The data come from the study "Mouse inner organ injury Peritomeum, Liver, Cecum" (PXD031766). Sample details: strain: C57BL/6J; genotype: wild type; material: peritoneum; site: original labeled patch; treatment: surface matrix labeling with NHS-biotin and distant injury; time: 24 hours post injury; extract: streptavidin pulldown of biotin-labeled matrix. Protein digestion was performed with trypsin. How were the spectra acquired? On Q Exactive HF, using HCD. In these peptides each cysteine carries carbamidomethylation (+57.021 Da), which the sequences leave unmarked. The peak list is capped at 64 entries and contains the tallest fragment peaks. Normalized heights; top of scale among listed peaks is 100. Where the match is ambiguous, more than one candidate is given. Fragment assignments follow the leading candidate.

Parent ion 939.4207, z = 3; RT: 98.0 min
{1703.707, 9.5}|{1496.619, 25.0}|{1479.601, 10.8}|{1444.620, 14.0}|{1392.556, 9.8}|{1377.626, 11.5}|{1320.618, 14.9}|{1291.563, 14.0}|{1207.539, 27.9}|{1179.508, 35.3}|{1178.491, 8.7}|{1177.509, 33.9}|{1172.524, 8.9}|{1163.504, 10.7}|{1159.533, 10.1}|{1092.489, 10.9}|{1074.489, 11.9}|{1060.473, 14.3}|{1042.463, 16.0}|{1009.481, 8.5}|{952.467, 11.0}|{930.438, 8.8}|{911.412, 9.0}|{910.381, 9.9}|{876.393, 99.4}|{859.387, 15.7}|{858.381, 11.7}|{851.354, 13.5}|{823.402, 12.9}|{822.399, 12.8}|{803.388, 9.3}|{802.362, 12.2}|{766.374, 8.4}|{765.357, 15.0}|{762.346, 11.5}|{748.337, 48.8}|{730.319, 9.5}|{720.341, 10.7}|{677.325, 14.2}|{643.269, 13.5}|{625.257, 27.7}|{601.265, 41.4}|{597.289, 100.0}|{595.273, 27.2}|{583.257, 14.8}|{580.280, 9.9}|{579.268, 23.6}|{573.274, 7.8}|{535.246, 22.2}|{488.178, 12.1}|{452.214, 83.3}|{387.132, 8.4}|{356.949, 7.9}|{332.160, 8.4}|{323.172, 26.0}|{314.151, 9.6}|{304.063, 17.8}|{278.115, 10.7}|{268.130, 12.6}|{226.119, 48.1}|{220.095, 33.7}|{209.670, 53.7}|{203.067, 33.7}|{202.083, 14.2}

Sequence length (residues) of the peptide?
Number of residues: 25.

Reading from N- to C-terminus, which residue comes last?
It is serine (S).

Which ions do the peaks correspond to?
y2 220.095, y7 851.354, y10 1092.489, y11 1179.508, y14 1496.619, b3 387.132, b4 488.178, b5 601.265, b6 748.337, b7 876.393, b9 1060.473, b10 1207.539, b11 1320.618, b12 1377.626, y2-H2O 202.083, y2-NH3 203.067, y10-H2O 1074.489, y12-NH3 1291.563, y14-NH3 1479.601, b5-H2O 583.257, b6-H2O 730.319, b7-H2O 858.381, b9-H2O 1042.463, a6 720.341, int QP 226.119, int PSF-H2O 314.151, int PSF 332.160

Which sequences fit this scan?
CPETLFQPSFIGMESAGIHETTYNS, confident

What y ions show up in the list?
y2, y7, y10, y11 and y14.